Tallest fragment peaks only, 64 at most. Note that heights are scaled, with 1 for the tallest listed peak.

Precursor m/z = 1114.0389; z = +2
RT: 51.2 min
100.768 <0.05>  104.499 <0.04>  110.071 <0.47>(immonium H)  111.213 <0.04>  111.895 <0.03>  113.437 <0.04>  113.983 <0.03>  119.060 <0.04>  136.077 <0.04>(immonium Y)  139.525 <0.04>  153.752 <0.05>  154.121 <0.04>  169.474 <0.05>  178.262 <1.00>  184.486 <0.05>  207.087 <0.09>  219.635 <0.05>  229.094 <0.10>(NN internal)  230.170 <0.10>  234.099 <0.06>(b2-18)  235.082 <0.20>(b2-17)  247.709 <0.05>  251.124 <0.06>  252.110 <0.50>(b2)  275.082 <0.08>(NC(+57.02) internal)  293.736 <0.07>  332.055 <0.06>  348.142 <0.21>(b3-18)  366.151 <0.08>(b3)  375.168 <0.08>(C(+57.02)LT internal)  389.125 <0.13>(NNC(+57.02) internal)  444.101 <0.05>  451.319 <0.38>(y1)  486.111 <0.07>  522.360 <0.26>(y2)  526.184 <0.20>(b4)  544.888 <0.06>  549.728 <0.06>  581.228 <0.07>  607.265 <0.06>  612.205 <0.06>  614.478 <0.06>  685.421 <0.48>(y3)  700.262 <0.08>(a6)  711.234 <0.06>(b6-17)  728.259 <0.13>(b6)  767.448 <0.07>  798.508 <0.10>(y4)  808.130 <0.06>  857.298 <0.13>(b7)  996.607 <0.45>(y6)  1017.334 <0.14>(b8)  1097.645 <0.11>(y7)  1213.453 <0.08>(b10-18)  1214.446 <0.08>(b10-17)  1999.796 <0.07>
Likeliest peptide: HNNC(+57.02)MAEC(+57.02)LTPTIYAK(+304.21)
ID confidence: high
Molecular formula: C88[13C]7H152N24[15N]2O29S3
Calculated mass: 2226.0556 Da
Mass error: +3.4 ppm
Bond coverage: 12 of 15
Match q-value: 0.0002
Protein: Creatine kinase S-type, mitochondrial (Ckmt2, Q6P8J7)
Residues: 60-75
Neutral mass: 2226.063 Da
Residues whose order the peaks leave open: H1-N2, M5-A6, P11-T12

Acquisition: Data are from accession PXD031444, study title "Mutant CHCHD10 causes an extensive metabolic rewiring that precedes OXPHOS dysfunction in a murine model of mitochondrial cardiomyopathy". The analysed material came from Mus musculus. Conditions of this sample: material: heart. Enzyme: trypsin. The fragmentation method was HCD, and the measurements were made on Orbitrap Fusion Lumos.